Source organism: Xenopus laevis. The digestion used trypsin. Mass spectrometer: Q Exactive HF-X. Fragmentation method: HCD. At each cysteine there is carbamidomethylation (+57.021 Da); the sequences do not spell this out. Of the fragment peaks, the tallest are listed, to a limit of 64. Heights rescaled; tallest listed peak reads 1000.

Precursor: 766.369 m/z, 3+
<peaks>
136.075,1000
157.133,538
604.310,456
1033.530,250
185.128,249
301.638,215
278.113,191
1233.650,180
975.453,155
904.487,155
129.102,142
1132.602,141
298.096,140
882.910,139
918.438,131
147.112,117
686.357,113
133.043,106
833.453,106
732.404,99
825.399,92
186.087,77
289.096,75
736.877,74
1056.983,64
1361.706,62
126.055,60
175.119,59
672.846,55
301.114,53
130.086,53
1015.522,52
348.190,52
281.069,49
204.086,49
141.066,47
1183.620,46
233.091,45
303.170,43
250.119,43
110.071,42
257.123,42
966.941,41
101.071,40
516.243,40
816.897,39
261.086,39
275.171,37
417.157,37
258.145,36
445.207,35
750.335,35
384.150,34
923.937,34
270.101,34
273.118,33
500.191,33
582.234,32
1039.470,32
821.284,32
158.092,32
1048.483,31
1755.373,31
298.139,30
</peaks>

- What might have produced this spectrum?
  ALYNADCQQTVEATKPCSLK
Estimated probability: 99%

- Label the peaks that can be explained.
  136.08	Y immonium
157.13	a2
604.31	y5
1033.53	y9
185.13	b2
278.11	int. YN
1233.65	y11
975.45	y17^2
904.49	y8
129.10	y1-H2O
1132.60	y10
882.91	y15^2
918.44	y16^2
147.11	y1
133.04	C(cam) immonium
833.45	y7
732.40	y6
825.40	y14^2
186.09	int. NA
289.10	int. CQ
736.88	y13-NH3^2
1056.98	y18^2
1361.71	y12
672.85	y12-NH3^2
301.11	int. NAD
130.09	y1-NH3
1015.52	y9-H2O
348.19	b3
250.12	int. YN-CO
257.12	int. QQ
966.94	b17-H2O^2
101.07	Q immonium
516.24	b5-NH3
417.16	int. CQQ
445.21	b4-NH3
158.09	int. NA-CO
1048.48	y18-NH3^2

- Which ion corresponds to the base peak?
  The m/z 136.075 peak is Y immonium, meaning the immonium ion of tyrosine.

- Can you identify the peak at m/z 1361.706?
  What appears at m/z 1361.706 is y12, namely the last 12 residues (QTVEATKPCSLK), charge 1+.